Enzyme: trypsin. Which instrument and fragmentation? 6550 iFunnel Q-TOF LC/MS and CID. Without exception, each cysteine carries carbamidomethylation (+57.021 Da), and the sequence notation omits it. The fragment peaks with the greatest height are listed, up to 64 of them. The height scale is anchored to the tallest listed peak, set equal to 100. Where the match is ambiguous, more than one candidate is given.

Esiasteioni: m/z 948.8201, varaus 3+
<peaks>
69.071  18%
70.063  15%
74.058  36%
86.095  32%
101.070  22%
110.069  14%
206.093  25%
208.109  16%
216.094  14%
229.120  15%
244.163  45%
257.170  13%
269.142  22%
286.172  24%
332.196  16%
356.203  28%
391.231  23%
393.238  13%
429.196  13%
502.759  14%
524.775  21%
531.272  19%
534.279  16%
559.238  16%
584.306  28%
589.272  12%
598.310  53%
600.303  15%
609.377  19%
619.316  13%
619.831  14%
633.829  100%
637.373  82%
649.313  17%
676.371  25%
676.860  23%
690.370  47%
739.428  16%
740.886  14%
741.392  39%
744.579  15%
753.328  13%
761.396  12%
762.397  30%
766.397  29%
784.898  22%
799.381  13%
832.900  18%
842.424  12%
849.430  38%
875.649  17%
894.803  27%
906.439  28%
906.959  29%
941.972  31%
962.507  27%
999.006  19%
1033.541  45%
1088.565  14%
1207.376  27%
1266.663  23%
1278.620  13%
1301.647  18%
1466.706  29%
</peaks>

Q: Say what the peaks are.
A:
b12^2+	633.829
b6	637.373
b11^2+	598.310
b13^2+	690.370
y2	244.163
y9	1033.541
y7	849.430
y1^2+	74.058
imm(L/I)	86.095
b18^2+	941.972
y6	762.397
b3	356.203
b17^2+	906.439
y8	962.507
internal AIT	286.172
y3	391.231
b12	1266.663
imm(Q)	101.070
b10^2+	524.775
a6	609.377
y5	649.313
internal FAI	332.196
imm(P)	70.063
b14^2+	740.886
internal DEAL	429.196

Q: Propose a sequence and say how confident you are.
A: AQRPAIPGQEFAITSDEALSLEEFPK - 0.99

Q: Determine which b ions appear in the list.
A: b3, b6, b10, b11, b12, b13, b14, b17 and b18.

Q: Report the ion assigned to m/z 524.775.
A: That peak, m/z 524.775, is b10^2+: the first 10 residues (AQRPAIPGQE), charge 2+.

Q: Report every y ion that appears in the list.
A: y1, y2, y3, y5, y6, y7, y8 and y9.

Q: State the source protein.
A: Glutathione reductase (L484_010076, W9REK3, Morus notabilis), residues 176 to 201; number of other genes with the same peptide: 1.